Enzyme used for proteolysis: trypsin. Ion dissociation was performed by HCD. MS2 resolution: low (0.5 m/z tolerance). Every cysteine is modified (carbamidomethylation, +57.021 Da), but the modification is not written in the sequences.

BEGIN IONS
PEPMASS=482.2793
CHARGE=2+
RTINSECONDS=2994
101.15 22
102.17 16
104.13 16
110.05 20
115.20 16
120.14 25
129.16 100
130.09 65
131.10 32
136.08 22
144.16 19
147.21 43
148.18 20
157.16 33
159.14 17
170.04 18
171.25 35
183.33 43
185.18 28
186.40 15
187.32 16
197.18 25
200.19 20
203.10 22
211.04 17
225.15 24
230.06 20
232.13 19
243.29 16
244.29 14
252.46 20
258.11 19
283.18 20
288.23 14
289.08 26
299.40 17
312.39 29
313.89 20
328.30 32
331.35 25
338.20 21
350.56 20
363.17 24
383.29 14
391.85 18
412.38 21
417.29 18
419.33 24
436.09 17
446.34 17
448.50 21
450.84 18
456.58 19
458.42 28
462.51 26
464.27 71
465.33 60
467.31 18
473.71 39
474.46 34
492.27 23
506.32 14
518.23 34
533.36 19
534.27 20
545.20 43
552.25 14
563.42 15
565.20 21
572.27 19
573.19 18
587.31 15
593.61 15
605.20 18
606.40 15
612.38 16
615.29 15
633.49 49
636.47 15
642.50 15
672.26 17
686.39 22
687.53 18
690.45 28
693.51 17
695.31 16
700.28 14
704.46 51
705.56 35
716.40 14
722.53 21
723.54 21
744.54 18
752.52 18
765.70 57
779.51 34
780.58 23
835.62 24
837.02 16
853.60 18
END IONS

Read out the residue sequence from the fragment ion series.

At charge 2+, a precursor m/z of 482.2793 gives a neutral mass of 962.544 Da.

With water plus a proton (19.018) as the starting point, the y ladder from the C-terminus reads:
y1 147.21: +128.19 = K/Q
y3 331.35: +184.14 = a mass that would fit A + L/I, or P + S
y4 446.34: +114.99 = D
y6 722.53: +276.19 = a mass that would fit E + F, or E + M(+15.99), or L/I + Y
y7 835.62: +113.09 = L/I
From the final y ion to the whole peptide (MH+): 127.93 = K/Q

b ions in order from the N-terminus, measured from a proton (1.007):
b? 518.23: +517.22 = a stretch that the mass alone does not identify
b? 633.49: +115.26 = D
b? 704.46: +70.97 = A
Interval from the last b ion to the full peptide (MH+ less H2O): 241.08 = a mass that would fit K/Q + L/I

The complement of y 147.21 lies 112.89 from b 704.46: L/I

Partial sequence: (K/Q)L{276.19}DAL(K/Q). Any L could be I.

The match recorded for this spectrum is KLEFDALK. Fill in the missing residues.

276.19 = EF (calculated 276.111)
The peptide's calculated mass is 962.544 Da.

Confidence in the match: confident
Fragment annotation: 101.15 is a(1) | 120.14 is imm(F) | 129.16 is y(1)-H2O | 147.21 is y(1) | 225.15 is b(2)-NH3 | 331.35 is y(3) | 446.34 is y(4) | 473.71 is p-H2O 2+ | 518.23 is b(4) | 633.49 is b(5) | 686.39 is b(6)-H2O | 704.46 is b(6) | 722.53 is y(6) | 835.62 is y(7)